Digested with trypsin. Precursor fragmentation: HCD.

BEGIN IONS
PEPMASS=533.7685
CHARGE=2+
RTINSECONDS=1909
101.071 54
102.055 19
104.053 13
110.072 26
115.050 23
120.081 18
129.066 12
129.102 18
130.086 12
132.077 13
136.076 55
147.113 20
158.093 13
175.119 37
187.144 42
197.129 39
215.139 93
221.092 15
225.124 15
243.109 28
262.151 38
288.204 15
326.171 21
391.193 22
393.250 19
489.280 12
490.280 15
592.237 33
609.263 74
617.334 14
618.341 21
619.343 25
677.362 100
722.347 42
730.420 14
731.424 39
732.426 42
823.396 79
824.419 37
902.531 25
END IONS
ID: GGQFPYELR [99%]
Modifications: none | Theoretical neutral mass: 1065.5243 Da | Backbone bonds with an ion: 5 of 8 | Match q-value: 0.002 | Neutral mass: 1065.522 Da | Termini: one end was not made by the enzyme
Labelled peaks:
y1 175.119
y2 288.204
y5 677.362
b2 115.050
b3 243.109
y1-NH3 158.093
immonium Q 101.071
immonium E 102.055
immonium F 120.081
immonium Y 136.076